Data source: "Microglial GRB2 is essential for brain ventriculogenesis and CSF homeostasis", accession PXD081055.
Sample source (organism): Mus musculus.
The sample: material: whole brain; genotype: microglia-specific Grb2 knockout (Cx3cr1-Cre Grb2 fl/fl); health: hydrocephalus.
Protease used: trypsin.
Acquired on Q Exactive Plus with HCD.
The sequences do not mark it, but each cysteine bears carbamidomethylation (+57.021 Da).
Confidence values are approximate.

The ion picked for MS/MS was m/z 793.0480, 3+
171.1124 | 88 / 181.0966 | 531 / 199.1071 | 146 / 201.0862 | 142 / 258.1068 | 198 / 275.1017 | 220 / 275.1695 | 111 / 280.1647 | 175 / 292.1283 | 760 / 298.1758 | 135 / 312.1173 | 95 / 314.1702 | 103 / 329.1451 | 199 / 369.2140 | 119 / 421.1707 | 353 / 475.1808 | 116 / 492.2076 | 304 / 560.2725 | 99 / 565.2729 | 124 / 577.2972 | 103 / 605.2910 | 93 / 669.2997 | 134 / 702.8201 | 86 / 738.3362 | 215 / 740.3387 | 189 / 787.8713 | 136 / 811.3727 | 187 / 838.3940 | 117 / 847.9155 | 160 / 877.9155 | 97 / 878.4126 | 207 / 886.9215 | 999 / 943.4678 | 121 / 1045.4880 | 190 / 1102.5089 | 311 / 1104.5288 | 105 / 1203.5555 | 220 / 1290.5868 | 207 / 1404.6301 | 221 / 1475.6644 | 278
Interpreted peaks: 171.1124 = VA internal | 181.0966 = PT-H2O internal | 199.1071 = PT internal | 201.0862 = EA internal | 258.1068 = QE internal | 275.1017 = b2-NH3 | 275.1695 = y3 | 280.1647 = PTV-H2O internal | 292.1283 = b2 | 298.1758 = PTV internal | 314.1702 = EAL internal | 329.1451 = QEA internal | 369.2140 = PTVA internal | 421.1707 = b3 | 475.1808 = b4-NH3 | 492.2076 = b4 | 577.2972 = a5 | 605.2910 = b5 | 669.2997 = y6 | 702.8201 = y14(2+) | 738.3362 = y15(2+) | 740.3387 = y7 | 787.8713 = y16(2+) | 811.3727 = y8 | 838.3940 = y17(2+) | 877.9155 = y18-H2O(2+) | 878.4126 = y18-NH3(2+) | 886.9215 = y18(2+) | 943.4678 = y19(2+) | 1045.4880 = y10 | 1102.5089 = y11 | 1203.5555 = y12 | 1290.5868 = y13 | 1404.6301 = y14 | 1475.6644 = y15
Match: YQEALPTVANSTGPHAASCFGAK - 0.99
Modified residues: only the fixed ones | Calculated monoisotopic mass: 2376.1168 Da | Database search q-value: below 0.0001 | Order taken from the database: Y1-Q2, P14-H15, S18-F20, G21-K23